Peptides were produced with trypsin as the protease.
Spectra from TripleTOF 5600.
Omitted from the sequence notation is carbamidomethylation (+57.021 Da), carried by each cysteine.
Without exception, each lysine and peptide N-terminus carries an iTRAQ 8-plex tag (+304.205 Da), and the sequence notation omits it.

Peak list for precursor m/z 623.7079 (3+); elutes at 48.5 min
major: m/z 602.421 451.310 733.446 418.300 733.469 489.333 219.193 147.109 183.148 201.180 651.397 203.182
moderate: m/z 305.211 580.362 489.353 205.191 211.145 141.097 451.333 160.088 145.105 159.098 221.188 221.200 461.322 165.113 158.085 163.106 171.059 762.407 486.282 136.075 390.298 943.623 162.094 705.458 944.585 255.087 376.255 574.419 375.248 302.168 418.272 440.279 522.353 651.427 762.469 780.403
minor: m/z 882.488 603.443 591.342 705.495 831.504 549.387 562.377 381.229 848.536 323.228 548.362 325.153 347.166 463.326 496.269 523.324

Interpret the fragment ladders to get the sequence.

With a charge of 3+, the precursor at m/z 623.7079 amounts to 1868.102 Da as a neutral molecule.

y fragments, read from the C-terminus, starting with one water and one proton (19.018):
y1 451.310: +432.292 = K(+304.21)
y2 580.362: +129.052 = E
y3 651.397: +71.035 = A
Subtract the last y ion from the whole peptide (MH+): 1217.71 = a gap, not read here

For the b series, read from the N-terminus and start from a proton (1.007):
b1 418.300: +417.293 = L/I with the terminal +304.21
b2 489.333: +71.033 = A
b3 602.421: +113.088 = L/I
b4 733.469: +131.048 = M

Given the precursor mass, the b ion at 733.469 and the y ion at 651.397 break bonds that are 485.25 apart: a gap, not read here

These singly charged ions give only part of the sequence: LALM[485.25]AEK. Leu and Ile weigh the same, so both are written L.

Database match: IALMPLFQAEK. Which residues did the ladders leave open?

485.25 Da is PLFQ, whose residues add up to 485.264.
Its calculated mass is 1868.106 Da, and the precursor gives 1868.102.

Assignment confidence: high
Fragment ions: 305.21 (cleaved tag), 381.23 (y4-H2O^2+), 390.30 (a1), 418.30 (b1), 451.31 (y1), 489.33 (b2), 574.42 (a3), 580.36 (y2), 602.42 (b3), 651.40 (y3), 733.47 (b4)